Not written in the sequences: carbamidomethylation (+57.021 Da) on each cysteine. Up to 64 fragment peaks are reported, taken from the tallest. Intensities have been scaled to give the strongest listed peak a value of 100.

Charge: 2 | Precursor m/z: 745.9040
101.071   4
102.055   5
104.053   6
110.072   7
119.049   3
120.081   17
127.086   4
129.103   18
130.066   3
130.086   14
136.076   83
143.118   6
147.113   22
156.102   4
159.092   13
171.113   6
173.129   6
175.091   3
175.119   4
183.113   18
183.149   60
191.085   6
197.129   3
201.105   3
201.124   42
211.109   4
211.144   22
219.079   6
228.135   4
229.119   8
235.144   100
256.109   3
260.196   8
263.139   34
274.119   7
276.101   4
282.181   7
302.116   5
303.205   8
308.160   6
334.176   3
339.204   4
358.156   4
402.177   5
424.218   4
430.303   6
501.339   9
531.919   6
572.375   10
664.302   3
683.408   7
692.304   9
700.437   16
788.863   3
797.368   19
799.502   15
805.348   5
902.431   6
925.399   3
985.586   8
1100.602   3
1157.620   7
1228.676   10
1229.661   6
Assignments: 147.11 [y1 +K], 260.20 [y2 +L], 430.30 [y4 +GL], 501.34 [y5 +A], 572.38 [y6 +A], 700.44 [y7 +Q], 799.50 [y8 +V], 985.59 [y9 +W], 1100.60 [y10 +N(deam)], 1157.62 [y11 +G], 1228.68 [y12 +A], 263.14 [b2 +YV], 334.18 [b3 +A], 692.30 [b6 +GN(deam)W], 129.10 [y1-H2O], 130.09 [y1-NH3], 683.41 [y7-NH3], 235.14 [a2], 143.12 [internal VA-CO], 171.11 [internal VA], 228.14 [internal VQ], 274.12 [internal N(deam)W-CO], 302.12 [internal N(deam)W], 101.07 [imm. Q], 136.08 [imm. Y], 159.09 [imm. W]
Likeliest peptide: YVAGN(deam)WVQAAGLLK
Assignment confidence: confident
Other candidates: nothing close
PTMs: deamidation on N5; Error: +0.4 ppm; Matched intensity: 56%; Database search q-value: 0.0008; Order not fixed by the main ion series: Y1-V2, G11-L12

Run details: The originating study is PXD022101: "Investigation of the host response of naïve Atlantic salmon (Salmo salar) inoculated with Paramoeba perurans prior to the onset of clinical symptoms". The biological material was derived from Salmo salar. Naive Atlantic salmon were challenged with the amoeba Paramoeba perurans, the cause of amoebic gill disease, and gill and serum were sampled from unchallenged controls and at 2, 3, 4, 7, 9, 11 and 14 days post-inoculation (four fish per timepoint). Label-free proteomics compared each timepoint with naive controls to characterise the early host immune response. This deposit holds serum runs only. Sample details: material: blood serum. Peptides were produced with trypsin as the protease. Instrument used: Q Exactive. Fragmentation used: HCD.